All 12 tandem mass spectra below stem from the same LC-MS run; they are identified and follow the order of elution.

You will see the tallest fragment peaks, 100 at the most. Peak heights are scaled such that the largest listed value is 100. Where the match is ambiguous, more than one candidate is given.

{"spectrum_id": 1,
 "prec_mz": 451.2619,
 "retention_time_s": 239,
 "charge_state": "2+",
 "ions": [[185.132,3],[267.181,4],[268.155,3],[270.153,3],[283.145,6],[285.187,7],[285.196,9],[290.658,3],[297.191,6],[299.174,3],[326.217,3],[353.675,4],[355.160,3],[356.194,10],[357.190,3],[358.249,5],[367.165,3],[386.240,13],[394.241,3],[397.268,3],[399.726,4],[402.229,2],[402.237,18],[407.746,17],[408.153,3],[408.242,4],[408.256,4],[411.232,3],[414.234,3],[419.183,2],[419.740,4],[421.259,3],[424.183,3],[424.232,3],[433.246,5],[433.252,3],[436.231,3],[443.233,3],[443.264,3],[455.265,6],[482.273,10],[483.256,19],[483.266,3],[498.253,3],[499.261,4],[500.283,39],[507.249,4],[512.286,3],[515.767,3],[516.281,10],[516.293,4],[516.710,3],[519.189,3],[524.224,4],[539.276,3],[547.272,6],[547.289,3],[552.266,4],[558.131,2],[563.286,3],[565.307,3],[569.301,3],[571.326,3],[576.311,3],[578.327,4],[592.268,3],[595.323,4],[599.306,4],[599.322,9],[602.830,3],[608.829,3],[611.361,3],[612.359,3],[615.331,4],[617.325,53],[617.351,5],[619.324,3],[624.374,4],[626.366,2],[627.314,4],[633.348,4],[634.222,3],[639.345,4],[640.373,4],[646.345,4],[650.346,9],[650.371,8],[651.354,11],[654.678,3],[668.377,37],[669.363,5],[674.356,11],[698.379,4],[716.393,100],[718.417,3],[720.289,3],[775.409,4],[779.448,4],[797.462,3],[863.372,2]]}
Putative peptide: GKVTNPAKS (very high)
Explained peaks:
y4 402.24
y5 516.28
y6 617.33
y7 716.39
b3 285.20
b4 386.24
b5 500.28
b6^2 299.17
b7 668.38
y5-17 499.26
y6-18 599.32
y7-18 698.38
y8-17^2 414.23
b3-18 267.18
b5-18 482.27
b5-17 483.26
b6-17^2 290.66
b7-18 650.37
b7-17 651.35
b8-17 779.45
a4 358.25
int KVTN 443.26

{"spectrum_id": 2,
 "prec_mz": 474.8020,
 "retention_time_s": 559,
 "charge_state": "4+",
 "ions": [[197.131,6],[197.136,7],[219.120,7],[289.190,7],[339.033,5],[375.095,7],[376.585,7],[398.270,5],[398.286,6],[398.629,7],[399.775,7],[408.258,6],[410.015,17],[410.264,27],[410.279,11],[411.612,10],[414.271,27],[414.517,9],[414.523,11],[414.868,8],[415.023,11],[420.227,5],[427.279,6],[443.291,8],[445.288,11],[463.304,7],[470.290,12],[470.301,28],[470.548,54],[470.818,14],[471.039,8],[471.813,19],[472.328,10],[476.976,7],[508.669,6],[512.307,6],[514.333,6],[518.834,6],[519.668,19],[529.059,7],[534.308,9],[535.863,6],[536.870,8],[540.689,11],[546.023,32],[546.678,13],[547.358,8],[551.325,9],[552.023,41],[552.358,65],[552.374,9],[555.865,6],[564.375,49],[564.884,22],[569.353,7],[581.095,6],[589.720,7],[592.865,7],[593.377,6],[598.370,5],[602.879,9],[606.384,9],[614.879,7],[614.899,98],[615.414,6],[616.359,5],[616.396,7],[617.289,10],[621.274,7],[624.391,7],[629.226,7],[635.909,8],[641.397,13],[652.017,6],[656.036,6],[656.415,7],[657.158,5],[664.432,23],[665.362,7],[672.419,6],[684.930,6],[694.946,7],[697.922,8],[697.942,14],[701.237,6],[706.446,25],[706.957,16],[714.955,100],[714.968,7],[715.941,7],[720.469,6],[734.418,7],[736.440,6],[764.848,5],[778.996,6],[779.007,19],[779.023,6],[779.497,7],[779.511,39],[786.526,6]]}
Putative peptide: ELPKTVTGKIKRKELR (very high)
Explained peaks:
y7^2 471.81
y8^2 535.86
y9^2 564.38
y9^3 376.59
y10^2 614.90
y10^3 410.26
y11^2 664.43
y11^3 443.29
y12^2 714.96
y12^3 476.98
y13^2 779.01
y13^3 519.67
y14^3 552.02
y14^4 414.27
y15^3 589.72
b11^2 598.37
y7-17^2 463.30
y9-17^2 555.87
y10-17^2 606.38
y12-17^2 706.45
b5-18 551.33
precursor-18^4 470.30
precursor-17^4 470.55
int IKR 398.29
y14^4 M+1 414.52
y14^3 M+1 552.36

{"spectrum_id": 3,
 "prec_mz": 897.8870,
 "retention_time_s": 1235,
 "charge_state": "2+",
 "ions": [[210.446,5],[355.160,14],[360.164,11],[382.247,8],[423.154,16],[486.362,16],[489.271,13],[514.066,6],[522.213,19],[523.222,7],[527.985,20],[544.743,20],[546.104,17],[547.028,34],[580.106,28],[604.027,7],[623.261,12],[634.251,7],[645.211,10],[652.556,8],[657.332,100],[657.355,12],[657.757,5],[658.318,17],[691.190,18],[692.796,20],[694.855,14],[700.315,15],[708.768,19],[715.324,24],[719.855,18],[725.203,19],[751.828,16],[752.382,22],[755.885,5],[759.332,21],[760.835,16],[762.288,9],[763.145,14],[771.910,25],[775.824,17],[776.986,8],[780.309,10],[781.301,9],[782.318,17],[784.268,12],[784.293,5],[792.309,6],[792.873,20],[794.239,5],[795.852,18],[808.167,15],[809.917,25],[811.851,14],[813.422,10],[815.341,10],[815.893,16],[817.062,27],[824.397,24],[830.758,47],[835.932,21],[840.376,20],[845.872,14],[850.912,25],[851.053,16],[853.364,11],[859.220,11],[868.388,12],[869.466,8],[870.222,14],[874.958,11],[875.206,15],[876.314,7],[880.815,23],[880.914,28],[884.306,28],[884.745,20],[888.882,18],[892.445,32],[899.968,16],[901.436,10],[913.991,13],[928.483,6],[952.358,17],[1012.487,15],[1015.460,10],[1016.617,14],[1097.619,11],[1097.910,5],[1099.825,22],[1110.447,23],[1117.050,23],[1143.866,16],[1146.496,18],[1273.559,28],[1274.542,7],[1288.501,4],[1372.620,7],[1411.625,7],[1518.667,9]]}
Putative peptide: YDSGVEEDGWPRQADA (very high)
Explained peaks:
y6 657.33
y9 1015.46
y11 1273.56
y12 1372.62
y13^2 715.32
b4 423.15
b5 522.21
b7 780.31
b9 952.36
b14^2 795.85
b15^2 853.36
y13-18 1411.63
b7-18 762.29
b13-17^2 751.83
precursor-18^2 888.88

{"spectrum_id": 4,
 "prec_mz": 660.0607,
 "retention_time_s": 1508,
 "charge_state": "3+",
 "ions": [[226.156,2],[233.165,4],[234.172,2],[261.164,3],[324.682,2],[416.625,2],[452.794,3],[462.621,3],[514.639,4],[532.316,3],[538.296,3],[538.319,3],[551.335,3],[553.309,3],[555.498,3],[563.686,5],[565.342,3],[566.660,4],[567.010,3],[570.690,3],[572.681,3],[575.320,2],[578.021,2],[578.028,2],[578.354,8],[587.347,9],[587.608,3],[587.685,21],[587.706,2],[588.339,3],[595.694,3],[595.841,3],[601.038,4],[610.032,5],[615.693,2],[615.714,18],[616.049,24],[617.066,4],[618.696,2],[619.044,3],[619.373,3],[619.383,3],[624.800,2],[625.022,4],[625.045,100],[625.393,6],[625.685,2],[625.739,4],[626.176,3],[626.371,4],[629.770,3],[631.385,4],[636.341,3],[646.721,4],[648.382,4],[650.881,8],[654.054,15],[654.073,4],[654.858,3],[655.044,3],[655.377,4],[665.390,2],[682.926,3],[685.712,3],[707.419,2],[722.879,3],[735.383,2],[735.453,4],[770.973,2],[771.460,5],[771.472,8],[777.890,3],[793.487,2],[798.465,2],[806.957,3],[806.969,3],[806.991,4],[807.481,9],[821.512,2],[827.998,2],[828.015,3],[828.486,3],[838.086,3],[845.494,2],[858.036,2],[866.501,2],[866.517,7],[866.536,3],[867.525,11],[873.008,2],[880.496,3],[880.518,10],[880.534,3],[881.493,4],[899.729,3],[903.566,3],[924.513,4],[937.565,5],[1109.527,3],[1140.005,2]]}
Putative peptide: SAYVARLSARPKIKAFLS (high)
Explained peaks:
y5 565.34
y8 903.57
b6^2 324.68
b10^2 538.30
b12^2 650.88
b13^2 707.42
b14^2 771.47
b15^2 806.99
b16^2 880.52
y13-17^2 735.45
y14-17^2 770.97
y17-17^2 937.57
b15-17^2 798.47
precursor-18^3 654.05

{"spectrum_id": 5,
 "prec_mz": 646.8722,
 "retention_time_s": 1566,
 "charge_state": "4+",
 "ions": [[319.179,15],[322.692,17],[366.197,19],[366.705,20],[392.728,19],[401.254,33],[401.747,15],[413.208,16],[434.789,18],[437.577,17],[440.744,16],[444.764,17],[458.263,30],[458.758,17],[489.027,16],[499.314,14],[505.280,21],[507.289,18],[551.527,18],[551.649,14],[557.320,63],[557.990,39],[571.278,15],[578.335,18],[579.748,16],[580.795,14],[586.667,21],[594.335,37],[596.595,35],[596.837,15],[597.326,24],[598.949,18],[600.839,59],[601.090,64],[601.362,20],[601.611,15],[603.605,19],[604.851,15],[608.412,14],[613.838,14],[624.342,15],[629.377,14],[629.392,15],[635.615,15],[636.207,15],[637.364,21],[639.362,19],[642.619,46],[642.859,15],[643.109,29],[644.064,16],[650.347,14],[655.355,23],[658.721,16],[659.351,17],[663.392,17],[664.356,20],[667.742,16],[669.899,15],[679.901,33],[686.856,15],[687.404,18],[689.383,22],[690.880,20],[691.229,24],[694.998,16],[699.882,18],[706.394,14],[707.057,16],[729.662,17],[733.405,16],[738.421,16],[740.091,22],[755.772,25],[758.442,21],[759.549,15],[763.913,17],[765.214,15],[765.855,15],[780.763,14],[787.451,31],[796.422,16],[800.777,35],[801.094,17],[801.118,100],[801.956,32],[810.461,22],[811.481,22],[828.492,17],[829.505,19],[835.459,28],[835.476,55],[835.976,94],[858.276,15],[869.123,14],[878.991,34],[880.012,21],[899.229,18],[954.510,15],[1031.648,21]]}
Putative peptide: AIHKQHLSPVDTAYFRKPLLLH (high)
Explained peaks:
y10^2 629.38
y11^2 679.90
y14^2 835.48
y14^3 557.32
y15^2 878.99
y20^3 800.78
y20^4 600.84
b5 578.34
b7 828.49
b8^2 458.26
b11^2 613.84
b12^2 664.36
b13^2 699.88
b21^3 810.46
b12-18^2 655.36
b13-18^2 690.88
precursor-17^4 642.62
y20^4 M+1 601.09
y14^2 M+1 835.98

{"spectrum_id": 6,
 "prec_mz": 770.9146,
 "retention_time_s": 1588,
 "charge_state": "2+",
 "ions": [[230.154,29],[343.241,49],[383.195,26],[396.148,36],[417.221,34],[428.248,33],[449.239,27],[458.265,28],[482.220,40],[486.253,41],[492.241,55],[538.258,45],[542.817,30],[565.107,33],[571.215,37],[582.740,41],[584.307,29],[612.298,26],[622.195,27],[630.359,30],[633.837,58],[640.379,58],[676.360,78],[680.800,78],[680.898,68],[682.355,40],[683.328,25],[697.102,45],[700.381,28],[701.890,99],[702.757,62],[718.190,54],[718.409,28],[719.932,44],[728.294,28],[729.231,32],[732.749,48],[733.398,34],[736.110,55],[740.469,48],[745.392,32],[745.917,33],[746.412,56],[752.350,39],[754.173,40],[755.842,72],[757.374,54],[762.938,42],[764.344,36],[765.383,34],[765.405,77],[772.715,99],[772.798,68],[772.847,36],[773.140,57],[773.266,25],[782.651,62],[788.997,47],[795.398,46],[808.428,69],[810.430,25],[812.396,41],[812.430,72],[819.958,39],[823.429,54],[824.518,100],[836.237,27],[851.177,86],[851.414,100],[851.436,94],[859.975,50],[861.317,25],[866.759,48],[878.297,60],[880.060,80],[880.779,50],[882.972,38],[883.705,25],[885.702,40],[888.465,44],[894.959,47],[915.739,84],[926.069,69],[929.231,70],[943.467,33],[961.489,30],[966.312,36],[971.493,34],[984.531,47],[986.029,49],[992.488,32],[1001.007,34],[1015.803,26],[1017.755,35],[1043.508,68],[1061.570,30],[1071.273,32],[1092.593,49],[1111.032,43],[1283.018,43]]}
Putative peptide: TKLDLSSLAYSGKGT (high)
Explained peaks:
y5 449.24
y6 612.30
y7 683.33
b2 230.15
b4 458.27
b10 1092.59
b6-18 640.38

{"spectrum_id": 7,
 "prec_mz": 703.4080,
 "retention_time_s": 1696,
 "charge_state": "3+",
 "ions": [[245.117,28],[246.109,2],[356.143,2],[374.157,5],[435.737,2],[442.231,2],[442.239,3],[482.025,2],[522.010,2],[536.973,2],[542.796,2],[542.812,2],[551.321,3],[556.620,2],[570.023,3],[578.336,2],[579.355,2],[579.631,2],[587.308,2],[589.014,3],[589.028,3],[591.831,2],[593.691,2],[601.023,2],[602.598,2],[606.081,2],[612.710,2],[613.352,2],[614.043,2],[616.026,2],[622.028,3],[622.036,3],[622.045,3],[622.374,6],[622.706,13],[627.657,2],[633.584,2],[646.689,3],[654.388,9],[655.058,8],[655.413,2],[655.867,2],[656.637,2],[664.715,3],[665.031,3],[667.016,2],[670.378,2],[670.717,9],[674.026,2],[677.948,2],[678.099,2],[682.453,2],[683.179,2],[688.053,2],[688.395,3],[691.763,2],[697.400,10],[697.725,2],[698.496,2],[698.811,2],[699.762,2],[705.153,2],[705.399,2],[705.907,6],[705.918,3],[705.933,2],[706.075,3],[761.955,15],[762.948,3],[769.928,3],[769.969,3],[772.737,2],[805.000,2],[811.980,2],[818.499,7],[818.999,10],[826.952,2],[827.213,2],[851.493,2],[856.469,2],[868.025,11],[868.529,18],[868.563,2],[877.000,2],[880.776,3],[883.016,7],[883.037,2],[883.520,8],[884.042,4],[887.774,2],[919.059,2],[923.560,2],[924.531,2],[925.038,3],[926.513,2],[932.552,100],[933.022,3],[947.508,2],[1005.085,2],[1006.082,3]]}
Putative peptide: VPETGRKDTVVKVLIVEPE (very high)
Explained peaks:
y2 245.12
y3 374.16
y18^2 1005.09
b8^2 442.24
b11^2 591.83
b12^2 655.87
b13^2 705.40
b14^2 761.96
b15^2 818.50
b16^2 868.03
b17^2 932.55
y3-18 356.14
y16-18^2 883.02
y16-17^2 883.52
b17-18^2 923.56
precursor-18^3 697.40
precursor-17^3 697.73
b15^2 M+1 819.00
b16^2 M+1 868.53

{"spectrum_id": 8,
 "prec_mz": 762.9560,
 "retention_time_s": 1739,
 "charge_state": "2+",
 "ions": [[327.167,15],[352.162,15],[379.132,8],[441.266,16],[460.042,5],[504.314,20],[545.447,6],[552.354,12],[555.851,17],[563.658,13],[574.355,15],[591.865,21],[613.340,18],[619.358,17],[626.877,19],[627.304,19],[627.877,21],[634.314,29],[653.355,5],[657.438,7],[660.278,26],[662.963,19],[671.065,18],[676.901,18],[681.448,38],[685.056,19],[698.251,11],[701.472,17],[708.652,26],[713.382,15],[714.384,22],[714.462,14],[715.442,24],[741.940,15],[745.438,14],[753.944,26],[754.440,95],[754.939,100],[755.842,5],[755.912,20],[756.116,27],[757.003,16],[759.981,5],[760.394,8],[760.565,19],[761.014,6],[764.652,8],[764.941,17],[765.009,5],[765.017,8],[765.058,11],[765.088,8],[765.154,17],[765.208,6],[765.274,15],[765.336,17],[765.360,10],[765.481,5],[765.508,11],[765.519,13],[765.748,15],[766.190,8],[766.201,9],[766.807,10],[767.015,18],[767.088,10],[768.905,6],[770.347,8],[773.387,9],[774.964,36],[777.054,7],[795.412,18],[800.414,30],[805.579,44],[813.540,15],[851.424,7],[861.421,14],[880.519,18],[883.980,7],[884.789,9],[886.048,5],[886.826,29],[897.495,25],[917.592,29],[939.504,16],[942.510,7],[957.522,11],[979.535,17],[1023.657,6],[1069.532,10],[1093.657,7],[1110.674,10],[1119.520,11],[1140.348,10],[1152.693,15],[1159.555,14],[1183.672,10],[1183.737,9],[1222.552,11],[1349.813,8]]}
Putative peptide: (+42.01)-AAAAASRAVGAKLGLR (high)
Explained peaks:
y6 657.44
y7 714.46
y8 813.54
b4 327.17
b11 939.50
b14^2 619.36
y10-17 1023.66
y11-17 1110.67
y11-17^2 555.85
y13-17^2 626.88
b10-17 851.42
precursor-18^2 753.94
precursor-17^2 754.44
precursor-17^2 M+1 754.94

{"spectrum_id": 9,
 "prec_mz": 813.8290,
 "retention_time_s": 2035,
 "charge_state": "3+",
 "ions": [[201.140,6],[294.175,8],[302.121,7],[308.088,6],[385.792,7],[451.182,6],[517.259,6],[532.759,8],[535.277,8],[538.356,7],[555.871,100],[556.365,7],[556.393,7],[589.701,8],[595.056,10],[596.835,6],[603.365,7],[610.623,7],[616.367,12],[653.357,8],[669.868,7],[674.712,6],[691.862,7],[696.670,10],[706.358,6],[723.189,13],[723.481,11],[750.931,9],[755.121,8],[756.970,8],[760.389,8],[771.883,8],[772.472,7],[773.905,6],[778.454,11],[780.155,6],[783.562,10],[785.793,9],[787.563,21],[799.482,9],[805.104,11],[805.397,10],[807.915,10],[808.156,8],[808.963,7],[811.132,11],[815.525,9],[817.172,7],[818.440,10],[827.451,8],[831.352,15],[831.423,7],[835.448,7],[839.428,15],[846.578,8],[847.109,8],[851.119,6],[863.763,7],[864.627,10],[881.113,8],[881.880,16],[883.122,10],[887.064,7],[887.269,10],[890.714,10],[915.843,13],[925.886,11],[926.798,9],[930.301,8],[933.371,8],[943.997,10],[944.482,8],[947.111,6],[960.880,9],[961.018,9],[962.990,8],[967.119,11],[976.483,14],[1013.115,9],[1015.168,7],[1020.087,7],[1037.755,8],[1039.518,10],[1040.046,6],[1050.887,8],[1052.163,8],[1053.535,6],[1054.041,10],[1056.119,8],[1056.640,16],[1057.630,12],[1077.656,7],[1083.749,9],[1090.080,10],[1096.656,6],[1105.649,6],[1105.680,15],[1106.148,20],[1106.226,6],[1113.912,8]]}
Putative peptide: TKVSSLIERISDPKDLKKLLR (high)
Explained peaks:
y6^2 385.79
y9^2 555.87
y18^2 1056.12
y19^2 1105.68
b6 616.37
b15^2 835.45
b18^2 1020.09
y19-18^2 1096.66
precursor-17^3 808.16

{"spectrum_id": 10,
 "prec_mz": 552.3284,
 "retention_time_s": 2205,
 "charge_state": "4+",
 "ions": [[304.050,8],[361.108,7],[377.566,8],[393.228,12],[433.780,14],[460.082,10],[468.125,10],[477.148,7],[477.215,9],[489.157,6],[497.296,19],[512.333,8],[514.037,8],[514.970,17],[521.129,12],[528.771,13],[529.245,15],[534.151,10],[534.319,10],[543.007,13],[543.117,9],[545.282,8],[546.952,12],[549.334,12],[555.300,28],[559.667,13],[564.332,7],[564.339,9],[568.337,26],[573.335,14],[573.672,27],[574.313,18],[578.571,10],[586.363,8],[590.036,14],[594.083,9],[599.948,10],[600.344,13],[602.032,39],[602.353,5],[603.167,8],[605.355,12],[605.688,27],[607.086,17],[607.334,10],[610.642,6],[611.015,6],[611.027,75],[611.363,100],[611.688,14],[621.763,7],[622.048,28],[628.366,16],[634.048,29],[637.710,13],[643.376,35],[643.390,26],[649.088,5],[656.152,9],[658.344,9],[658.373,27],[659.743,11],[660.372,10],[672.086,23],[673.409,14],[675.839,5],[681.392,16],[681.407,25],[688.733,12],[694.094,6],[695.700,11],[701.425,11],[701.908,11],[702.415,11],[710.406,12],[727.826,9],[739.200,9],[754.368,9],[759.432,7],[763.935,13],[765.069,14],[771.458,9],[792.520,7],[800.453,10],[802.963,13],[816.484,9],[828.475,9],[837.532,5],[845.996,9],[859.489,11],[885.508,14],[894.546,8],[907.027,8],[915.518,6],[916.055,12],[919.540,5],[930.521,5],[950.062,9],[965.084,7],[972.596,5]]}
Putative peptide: M(+15.99)LRQILGQAKKHPSLIPLF (high)
Explained peaks:
b4 545.28
b5 658.37
b6 771.46
b7 828.48
b13^2 759.43
b14^2 802.96
b15^2 859.49
b15^3 573.34
b16^2 916.06
b16^3 611.03
b17^3 643.38
y12-17^2 681.41
y17-17^2 965.08
b12-18^2 701.91
b12-17^2 702.42
b16-18^2 907.03
b15^3 M+1 573.67
b16^3 M+1 611.36

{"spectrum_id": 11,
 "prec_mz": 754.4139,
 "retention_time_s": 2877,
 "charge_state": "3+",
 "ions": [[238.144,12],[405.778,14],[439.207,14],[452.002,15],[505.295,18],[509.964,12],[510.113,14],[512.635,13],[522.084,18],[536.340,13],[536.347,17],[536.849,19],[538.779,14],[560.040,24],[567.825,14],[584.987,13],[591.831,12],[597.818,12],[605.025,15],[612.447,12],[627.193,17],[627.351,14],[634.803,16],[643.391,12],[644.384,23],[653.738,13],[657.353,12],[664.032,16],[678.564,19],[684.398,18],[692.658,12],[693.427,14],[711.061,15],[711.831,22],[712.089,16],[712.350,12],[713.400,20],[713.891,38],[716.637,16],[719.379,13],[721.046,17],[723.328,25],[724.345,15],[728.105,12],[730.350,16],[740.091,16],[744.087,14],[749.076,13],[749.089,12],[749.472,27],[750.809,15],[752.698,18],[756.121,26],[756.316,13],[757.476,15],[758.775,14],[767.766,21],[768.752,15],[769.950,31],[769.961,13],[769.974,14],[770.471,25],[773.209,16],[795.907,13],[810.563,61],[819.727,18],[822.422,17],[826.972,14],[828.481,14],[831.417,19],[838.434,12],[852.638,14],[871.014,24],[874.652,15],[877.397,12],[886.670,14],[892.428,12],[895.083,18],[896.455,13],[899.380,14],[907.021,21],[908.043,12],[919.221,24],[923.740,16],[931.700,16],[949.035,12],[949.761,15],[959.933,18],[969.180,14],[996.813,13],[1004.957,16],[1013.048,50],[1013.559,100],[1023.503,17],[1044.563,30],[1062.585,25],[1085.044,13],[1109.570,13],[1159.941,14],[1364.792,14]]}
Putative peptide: HVEELDPGVVDNFPLLKALR (high)
Explained peaks:
y7 810.56
y7^2 405.78
y9^2 536.34
y11^2 643.39
y14^2 769.96
y18^2 1013.05
y19^2 1062.59
b6 723.33
b8 877.40
b8^2 439.21
b15^2 831.42
y12-17^2 684.40
b15-18^2 822.42

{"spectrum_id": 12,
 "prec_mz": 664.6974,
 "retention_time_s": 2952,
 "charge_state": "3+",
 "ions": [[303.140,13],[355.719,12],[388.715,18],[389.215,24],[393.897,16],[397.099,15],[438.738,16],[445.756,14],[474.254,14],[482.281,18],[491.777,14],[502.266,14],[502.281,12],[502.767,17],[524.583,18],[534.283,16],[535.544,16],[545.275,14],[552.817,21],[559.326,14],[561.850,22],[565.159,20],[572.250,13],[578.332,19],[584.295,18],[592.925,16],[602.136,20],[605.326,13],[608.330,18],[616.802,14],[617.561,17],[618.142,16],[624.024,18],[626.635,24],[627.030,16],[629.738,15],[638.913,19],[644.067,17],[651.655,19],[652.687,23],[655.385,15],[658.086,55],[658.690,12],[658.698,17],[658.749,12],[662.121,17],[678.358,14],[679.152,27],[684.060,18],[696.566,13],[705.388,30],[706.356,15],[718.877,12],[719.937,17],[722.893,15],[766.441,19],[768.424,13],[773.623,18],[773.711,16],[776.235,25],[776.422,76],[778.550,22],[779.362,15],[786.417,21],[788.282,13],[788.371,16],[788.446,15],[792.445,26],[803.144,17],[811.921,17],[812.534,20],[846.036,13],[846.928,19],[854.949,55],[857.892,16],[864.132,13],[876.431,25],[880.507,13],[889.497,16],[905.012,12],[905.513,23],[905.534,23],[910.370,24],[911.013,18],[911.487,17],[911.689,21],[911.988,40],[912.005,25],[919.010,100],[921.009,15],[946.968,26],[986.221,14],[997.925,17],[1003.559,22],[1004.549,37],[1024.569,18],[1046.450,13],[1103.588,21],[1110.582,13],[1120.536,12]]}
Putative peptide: GLLSSRDFLGGLAFRVFH (very high)
Explained peaks:
y2 303.14
y5 705.39
y6 776.42
y6^2 388.72
y7 889.50
y9 1003.56
y9^2 502.28
y15^2 854.95
y16^2 911.49
b8^2 438.74
b11 1103.59
b17^2 919.01
precursor-18^3 658.70

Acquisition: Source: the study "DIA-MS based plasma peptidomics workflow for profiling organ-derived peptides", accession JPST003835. The analysed material came from Mus musculus. Conditions of this sample: material: liver; extract: endogenous peptide extract. Digestion: none; peptides measured without protease treatment. Acquisition instrument: timsTOF HT.